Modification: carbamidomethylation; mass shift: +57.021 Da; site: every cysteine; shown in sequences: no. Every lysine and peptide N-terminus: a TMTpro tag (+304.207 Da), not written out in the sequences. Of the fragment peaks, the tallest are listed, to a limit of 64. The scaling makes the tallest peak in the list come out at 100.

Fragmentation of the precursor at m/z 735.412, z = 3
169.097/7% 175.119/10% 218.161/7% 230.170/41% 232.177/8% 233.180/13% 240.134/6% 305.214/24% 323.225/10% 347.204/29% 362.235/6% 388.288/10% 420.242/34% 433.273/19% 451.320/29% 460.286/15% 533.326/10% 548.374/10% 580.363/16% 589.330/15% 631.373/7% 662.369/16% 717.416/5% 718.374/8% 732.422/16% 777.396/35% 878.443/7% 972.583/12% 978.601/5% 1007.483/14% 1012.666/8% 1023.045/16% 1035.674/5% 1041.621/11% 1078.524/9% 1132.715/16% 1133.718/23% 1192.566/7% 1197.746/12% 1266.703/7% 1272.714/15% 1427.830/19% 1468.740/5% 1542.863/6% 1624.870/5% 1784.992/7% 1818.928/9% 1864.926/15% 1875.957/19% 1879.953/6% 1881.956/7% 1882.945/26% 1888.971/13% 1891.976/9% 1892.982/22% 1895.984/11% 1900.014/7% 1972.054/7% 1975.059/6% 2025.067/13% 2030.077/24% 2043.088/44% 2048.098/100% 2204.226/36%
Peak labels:
- y1, 451.320
- y2, 580.363
- y3, 1012.666
- y5, 1197.746
- y7, 1427.830
- y8, 1542.863
- y10, 1784.992
- b1, 420.242
- b2, 533.326
- b3, 662.369
- b4, 777.396
- b5, 878.443
- b6, 1007.483
- b7, 1078.524
- b8, 1192.566
- b9, 1624.870
- parent, 2204.226
- intact tag, 305.214
Sequences that fit: {"DLEDTEANKEK": "almost certain"}
Modified residues: only the fixed ones
Molecular formula: C76[13C]21H161N17[15N]6O33
Explained intensity: 30%
Bonds covered: 10 of 10
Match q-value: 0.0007
From protein: Structural maintenance of chromosomes protein 3 (SMC3, Q9UQE7)
Position in protein: 419-429
Protein's organism: Homo sapiens
Neutral mass: 2203.214 Da

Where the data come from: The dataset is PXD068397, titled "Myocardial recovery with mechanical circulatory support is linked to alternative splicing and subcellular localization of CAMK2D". The sample comes from Homo sapiens. The digestion used trypsin. The experiment used Q Exactive HF-X as its mass spectrometer. Fragments with a clear isotope pattern were recalculated as singly charged ions.